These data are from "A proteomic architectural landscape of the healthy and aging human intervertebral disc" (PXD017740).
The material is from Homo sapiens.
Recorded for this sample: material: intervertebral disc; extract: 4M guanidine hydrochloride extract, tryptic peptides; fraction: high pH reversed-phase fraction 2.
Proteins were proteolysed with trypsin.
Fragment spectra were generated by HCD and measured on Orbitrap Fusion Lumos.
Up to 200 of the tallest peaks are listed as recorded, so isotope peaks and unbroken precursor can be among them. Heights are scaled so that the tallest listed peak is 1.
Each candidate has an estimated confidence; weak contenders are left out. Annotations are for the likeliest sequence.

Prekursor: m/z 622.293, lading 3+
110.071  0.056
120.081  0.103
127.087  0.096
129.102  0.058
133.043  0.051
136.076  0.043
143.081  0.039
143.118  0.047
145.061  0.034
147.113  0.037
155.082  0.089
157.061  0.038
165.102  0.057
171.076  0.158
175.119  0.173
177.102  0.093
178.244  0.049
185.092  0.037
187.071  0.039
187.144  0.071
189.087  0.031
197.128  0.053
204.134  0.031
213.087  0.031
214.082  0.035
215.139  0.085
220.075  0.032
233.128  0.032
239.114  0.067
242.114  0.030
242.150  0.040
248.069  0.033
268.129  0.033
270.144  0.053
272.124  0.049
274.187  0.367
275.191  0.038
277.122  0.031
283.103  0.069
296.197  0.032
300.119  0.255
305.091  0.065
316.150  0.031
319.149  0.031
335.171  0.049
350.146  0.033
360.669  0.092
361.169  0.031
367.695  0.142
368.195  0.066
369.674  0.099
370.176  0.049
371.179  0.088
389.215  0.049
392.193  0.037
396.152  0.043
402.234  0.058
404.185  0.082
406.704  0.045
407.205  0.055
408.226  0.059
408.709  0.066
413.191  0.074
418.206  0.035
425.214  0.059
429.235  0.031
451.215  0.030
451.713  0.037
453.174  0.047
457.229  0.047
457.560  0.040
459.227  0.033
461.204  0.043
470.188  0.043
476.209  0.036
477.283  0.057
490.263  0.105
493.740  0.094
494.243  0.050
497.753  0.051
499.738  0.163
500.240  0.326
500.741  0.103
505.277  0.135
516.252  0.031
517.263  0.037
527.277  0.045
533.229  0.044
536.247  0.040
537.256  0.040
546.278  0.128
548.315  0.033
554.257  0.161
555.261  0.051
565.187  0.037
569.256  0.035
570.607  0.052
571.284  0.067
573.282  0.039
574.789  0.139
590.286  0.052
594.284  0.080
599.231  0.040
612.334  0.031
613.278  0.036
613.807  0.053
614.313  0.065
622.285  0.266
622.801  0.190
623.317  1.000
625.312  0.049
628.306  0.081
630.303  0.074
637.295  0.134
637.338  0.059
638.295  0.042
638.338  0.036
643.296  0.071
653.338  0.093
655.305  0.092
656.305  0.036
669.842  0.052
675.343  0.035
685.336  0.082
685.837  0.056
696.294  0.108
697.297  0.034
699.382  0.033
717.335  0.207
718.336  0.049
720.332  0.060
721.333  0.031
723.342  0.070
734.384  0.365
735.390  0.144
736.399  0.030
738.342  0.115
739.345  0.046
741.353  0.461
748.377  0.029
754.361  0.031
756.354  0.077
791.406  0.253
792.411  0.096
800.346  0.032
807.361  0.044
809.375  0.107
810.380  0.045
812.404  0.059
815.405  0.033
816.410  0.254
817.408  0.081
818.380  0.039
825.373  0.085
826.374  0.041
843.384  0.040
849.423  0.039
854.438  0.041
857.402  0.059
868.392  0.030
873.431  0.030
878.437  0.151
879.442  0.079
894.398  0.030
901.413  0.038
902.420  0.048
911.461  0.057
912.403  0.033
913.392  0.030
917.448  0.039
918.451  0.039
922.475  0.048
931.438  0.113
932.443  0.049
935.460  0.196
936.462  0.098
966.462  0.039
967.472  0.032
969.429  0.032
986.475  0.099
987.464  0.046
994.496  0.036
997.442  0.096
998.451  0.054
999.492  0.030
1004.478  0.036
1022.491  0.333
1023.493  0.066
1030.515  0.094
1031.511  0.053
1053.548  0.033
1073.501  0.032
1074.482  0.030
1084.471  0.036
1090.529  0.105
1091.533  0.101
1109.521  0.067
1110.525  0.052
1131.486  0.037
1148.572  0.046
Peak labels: [(110.071, "H immonium"), (120.081, "F immonium"), (175.119, "y1+"), (239.114, "b2+"), (242.114, "SGP internal"), (274.187, "y2+"), (275.191, "y2+ M+1"), (316.150, "SVQ(deam) internal"), (319.149, "b6-H2O++"), (367.695, "y6++"), (368.195, "y6++ M+1"), (369.674, "b7-H2O++"), (370.176, "b7-H2O++ M+1"), (389.215, "y3+"), (407.205, "b4-H2O+"), (413.191, "b8-H2O++"), (425.214, "b4+"), (459.227, "y9-H2O++"), (461.204, "PFTD internal"), (490.263, "y4+"), (536.247, "b5-H2O+"), (554.257, "b5+"), (555.261, "b5+ M+1"), (637.295, "b6-H2O+"), (638.295, "b6-H2O+ M+1"), (655.305, "b6+"), (656.305, "b6+ M+1"), (734.384, "y6+"), (735.390, "y6+ M+1"), (736.399, "y6+ M+2"), (738.342, "b7-H2O+"), (739.345, "b7-H2O+ M+1"), (756.354, "b7+"), (791.406, "y7+"), (792.411, "y7+ M+1"), (825.373, "b8-H2O+"), (826.374, "b8-H2O+ M+1"), (843.384, "b8+"), (878.437, "y8+"), (879.442, "y8+ M+1"), (912.403, "b9-H2O+"), (913.392, "b9-NH3+"), (917.448, "y9-H2O+"), (918.451, "y9-H2O+ M+1"), (935.460, "y9+"), (936.462, "y9+ M+1"), (969.429, "b10-H2O+"), (1004.478, "y10-H2O+"), (1022.491, "y10+"), (1023.493, "y10+ M+1"), (1109.521, "y11+"), (1110.525, "y11+ M+1"), (1131.486, "b12+")]
Best candidate: HTSVQ(deam)TTSSGSGPFTDVR (prob. 0.99)
Mods: deamidation on Q5; Formula: C77H121N23O31; Calculated mass: 1863.8599 Da; Explained intensity: 31%; Cleavages seen: 14 of 17; From protein: Fibronectin (FN1, P02751); Location: 273-290; Neutral mass: 1863.857 Da